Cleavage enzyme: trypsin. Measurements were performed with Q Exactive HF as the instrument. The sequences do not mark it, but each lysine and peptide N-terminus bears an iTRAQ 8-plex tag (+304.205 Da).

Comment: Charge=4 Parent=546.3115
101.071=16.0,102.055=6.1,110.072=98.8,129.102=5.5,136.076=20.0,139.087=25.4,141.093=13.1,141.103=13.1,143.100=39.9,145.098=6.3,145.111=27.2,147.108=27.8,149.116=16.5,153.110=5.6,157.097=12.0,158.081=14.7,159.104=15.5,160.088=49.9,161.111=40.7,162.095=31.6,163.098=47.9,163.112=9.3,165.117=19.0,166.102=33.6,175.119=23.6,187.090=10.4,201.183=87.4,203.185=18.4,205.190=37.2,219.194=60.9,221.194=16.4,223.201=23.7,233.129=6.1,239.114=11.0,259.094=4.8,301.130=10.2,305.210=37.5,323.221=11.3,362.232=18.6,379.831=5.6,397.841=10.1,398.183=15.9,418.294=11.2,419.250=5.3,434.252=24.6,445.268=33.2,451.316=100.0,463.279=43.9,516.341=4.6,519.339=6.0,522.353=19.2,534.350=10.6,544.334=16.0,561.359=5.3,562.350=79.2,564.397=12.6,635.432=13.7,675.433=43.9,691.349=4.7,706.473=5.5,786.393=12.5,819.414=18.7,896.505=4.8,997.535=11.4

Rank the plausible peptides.
GTVILPYHTESGTAK (0.99)

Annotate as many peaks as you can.
102.055 = immonium E, 110.072 = immonium H, 136.076 = immonium Y, 305.210 = cleaved tag, 362.232 = b1, 398.183 = internal PYH, 445.268 = b2-18, 451.316 = y1, 463.279 = b2, 522.353 = y2, 534.350 = a3, 544.334 = b3-18, 562.350 = b3, 675.433 = b4, 896.505 = y6, 997.535 = y7